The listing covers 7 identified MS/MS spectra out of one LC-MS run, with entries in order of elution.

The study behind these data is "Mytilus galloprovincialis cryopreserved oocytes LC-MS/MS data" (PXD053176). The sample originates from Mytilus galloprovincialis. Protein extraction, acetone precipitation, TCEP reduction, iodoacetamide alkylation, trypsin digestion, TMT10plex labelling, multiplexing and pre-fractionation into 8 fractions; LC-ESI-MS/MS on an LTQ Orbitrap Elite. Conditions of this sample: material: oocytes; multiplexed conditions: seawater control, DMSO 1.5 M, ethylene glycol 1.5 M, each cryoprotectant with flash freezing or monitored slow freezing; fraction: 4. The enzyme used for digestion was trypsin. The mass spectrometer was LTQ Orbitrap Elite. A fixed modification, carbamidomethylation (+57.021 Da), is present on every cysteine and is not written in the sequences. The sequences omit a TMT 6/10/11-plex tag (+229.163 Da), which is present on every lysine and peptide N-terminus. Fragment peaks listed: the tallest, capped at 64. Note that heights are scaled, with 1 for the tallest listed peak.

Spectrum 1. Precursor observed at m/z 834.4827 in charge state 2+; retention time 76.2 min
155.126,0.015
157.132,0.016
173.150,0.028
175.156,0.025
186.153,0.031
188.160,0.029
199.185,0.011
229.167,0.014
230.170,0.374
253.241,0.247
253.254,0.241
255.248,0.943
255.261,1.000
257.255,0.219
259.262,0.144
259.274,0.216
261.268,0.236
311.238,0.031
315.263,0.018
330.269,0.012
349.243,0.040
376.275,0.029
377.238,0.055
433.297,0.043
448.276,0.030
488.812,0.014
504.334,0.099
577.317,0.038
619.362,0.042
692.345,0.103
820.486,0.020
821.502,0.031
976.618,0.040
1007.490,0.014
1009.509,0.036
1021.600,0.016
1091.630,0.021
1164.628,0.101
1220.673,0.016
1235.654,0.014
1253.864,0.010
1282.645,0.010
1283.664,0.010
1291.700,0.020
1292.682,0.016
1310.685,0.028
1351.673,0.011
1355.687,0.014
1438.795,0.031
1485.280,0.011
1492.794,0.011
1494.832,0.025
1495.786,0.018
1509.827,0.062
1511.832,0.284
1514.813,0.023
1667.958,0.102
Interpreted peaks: intact tag = 230.17, a1 = 349.24, y1 = 376.28, b1 = 377.24, y2 = 433.30, b2 = 448.28, y5(2+) = 488.81, y3 = 504.33, b3 = 577.32, y4 = 619.36, b4 = 692.35, y5 = 976.62, b6 = 1164.63, b7 = 1235.65, b8 = 1292.68, p = 1667.96
Sequence: FAEDKDAGK (prob. 90%)

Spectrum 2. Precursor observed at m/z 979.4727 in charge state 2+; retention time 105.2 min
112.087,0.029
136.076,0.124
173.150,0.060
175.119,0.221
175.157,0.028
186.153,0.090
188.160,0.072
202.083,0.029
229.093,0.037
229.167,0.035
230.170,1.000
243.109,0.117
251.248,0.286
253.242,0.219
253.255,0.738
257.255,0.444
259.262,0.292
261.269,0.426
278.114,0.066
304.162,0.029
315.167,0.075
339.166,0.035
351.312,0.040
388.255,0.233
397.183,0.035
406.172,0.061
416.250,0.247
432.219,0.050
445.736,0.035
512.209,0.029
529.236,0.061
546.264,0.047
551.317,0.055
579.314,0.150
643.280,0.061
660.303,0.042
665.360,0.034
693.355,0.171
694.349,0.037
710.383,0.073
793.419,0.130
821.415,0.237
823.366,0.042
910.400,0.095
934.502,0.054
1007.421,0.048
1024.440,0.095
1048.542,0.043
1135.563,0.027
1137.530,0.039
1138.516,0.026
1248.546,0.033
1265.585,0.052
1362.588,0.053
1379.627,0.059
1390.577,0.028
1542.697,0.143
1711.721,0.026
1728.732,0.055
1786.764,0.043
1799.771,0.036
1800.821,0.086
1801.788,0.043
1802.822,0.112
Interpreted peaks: imm. R-17 = 112.09, imm. Y = 136.08, y1 = 175.12, intact tag = 230.17, y2 = 304.16, INS internal = 315.17, a1 = 388.26, YNQ internal = 406.17, b1 = 416.25, y3 = 432.22, y4-17 = 529.24, y4 = 546.26, a2 = 551.32, b2 = 579.31, y5-17 = 643.28, y5 = 660.30, a3 = 665.36, b3 = 693.36, a4 = 793.42, b4 = 821.42, y6 = 823.37, y7 = 910.40, b5 = 934.50, y8-17 = 1007.42, y8 = 1024.44, b6 = 1048.54, b7 = 1135.56, y9 = 1137.53, y10-17 = 1248.55, y10 = 1265.59, y11-17 = 1362.59, y11 = 1379.63, y12 = 1542.70
Sequence: WYNQINSYNNQER (prob. 99%)

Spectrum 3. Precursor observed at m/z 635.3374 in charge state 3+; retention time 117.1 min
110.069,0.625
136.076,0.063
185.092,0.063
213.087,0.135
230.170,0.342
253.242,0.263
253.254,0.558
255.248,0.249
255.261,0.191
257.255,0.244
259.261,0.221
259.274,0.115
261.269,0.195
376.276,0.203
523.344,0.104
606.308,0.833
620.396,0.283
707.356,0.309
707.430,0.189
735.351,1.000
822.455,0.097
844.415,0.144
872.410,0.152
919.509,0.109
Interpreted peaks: imm. H = 110.07, SP internal = 185.09, PD internal = 213.09, intact tag = 230.17, y1 = 376.28, y2 = 523.34, b3 = 606.31, y3 = 620.40, a4 = 707.36, y4 = 707.43, b4 = 735.35, y5 = 822.46, a5 = 844.42, b5 = 872.41, y6 = 919.51
Sequence: FNDEHIPDSPFK (prob. 99%)

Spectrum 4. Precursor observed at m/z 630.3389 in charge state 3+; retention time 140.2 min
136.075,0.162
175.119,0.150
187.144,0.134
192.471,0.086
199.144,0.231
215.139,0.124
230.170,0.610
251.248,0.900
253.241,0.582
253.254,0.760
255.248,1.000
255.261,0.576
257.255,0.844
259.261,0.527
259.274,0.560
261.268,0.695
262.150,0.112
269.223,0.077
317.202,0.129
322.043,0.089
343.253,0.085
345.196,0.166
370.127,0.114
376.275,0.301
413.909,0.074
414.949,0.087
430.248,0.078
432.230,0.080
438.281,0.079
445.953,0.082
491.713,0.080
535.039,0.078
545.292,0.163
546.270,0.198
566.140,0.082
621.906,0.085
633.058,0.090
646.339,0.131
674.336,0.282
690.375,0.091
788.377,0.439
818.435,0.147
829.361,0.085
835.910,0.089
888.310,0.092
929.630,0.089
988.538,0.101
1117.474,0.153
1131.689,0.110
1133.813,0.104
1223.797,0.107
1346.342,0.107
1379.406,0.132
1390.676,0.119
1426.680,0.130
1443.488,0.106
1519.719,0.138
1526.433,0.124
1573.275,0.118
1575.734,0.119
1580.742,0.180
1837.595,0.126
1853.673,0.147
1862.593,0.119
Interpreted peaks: y1 = 175.12, intact tag = 230.17, y2 = 262.15, b1 = 317.20, b3 = 545.29, a4 = 646.34, b4 = 674.34, y6 = 690.38, b5 = 788.38, y7 = 818.44, y9 = 988.54
Sequence: SPMENIGLQDSLLSR (prob. 90%)

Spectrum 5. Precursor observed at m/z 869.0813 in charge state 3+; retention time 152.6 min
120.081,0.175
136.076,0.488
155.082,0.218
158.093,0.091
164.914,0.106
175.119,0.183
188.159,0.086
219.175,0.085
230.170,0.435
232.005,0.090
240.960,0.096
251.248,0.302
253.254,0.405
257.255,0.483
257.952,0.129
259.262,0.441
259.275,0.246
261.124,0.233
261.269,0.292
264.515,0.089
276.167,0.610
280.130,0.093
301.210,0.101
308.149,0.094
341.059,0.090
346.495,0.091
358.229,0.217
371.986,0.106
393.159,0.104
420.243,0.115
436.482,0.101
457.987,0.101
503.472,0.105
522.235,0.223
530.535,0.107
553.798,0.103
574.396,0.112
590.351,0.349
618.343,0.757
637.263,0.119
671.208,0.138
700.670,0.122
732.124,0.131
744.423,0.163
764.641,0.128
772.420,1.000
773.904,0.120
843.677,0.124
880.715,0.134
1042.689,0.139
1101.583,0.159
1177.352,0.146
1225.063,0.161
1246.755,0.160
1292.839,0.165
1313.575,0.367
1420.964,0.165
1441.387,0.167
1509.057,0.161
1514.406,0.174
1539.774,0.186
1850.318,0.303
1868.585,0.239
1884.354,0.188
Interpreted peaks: imm. Y = 136.08, y1-17 = 158.09, y1 = 175.12, intact tag = 230.17, y2 = 276.17, b1 = 301.21, b2 = 358.23, y4 = 522.24, a4 = 590.35, b4 = 618.34, y5 = 637.26, a6 = 744.42, b6 = 772.42, y11 = 1313.58
Sequence: AGPYPGPPYYPGPYVYDMDTR (prob. 90%)

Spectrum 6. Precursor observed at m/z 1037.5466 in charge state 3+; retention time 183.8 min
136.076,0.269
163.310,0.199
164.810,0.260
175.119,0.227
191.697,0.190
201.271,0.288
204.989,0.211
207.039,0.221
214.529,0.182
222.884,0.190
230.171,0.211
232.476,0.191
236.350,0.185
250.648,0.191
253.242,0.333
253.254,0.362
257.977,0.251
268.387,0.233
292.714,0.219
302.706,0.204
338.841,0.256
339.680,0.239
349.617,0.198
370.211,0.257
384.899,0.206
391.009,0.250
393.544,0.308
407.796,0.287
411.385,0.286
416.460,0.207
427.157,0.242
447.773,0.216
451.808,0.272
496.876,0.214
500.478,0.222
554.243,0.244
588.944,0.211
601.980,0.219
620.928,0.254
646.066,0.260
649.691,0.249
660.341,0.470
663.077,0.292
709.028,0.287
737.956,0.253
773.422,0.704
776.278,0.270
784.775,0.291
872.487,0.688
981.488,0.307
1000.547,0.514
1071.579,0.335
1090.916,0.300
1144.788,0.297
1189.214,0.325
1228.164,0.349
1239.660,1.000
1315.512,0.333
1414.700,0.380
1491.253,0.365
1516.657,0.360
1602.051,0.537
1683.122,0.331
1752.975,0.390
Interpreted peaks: y1 = 175.12, intact tag = 230.17, b4 = 660.34, b5 = 773.42, b6 = 872.49, b7 = 1000.55, b8 = 1071.58, y11 = 1239.66
Sequence: ESVDLVQALNPESM(ox)IPILANAEVQER (prob. 90%)

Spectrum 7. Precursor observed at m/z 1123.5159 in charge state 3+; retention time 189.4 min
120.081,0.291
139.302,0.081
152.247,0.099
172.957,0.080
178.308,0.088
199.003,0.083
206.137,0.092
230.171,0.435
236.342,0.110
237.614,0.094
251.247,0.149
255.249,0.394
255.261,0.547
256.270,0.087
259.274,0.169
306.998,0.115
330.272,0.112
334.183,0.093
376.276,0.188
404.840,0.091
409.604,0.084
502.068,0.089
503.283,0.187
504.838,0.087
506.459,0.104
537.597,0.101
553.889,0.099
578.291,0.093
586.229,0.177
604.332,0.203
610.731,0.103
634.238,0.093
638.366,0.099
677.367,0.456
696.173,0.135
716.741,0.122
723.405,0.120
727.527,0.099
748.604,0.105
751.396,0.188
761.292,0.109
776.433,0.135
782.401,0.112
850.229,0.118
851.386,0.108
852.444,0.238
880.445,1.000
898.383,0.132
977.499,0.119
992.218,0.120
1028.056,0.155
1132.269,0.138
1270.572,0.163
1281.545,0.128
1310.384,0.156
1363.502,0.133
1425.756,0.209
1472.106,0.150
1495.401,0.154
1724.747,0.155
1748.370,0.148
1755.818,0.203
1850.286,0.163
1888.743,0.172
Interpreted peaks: imm. F = 120.08, intact tag = 230.17, y1 = 376.28, b2 = 503.28, b3 = 604.33, y4 = 677.37, a4 = 723.41, b4 = 751.40, y5 = 776.43, a5 = 852.44, b5 = 880.45, b6 = 977.50
Sequence: ICTFEPPSDGCFFEGDGNWFVGEDK (prob. 90%)